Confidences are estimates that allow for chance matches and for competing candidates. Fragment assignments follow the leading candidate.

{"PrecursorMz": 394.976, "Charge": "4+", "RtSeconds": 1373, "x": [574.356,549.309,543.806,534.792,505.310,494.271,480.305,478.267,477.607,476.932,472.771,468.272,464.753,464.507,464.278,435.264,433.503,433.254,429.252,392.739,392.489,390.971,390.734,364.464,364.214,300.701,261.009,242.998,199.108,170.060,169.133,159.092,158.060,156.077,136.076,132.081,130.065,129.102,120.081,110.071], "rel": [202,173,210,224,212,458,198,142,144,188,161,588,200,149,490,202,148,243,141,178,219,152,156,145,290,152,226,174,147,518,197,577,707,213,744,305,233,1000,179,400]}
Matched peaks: 505.31 y4; 480.31 y9^2; 435.26 y12^3 +SEK; 464.28 y13^3 +S; 300.70 y5-H2O^2; 159.09 W immonium
Potential peptides:
1) WSSEKAKAALKRTT	90%
Modified residues: none; Molecular formula: C69H117N21O21; Calculated monoisotopic mass: 1575.8733 Da; Bond coverage: 4 of 13; Protein: SUMO-activating enzyme subunit 1 (SAE1, Q9UBE0); Protein positions: 224-237; Protein's organism: Homo sapiens

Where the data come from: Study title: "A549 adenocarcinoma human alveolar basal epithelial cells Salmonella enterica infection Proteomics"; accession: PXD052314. Species listed for the study: Escherichia coli and Homo sapiens. The study asks whether proteasome-derived peptides act as antimicrobial defense peptides and how proteasome composition changes during bacterial infection. A549 lung epithelial cells were infected with Salmonella enterica for 1 or 4 hours in triplicate and analysed by whole-cell shotgun proteomics, peptidomics of proteasome-derived peptides (MAPP) and proteasome pull-down proteomics. Experimental condition: strain: A549; material: cells. Which protease was used? None; the peptides were measured undigested. For these measurements the instrument was Orbitrap Exploris 480 and fragmentation was done by HCD.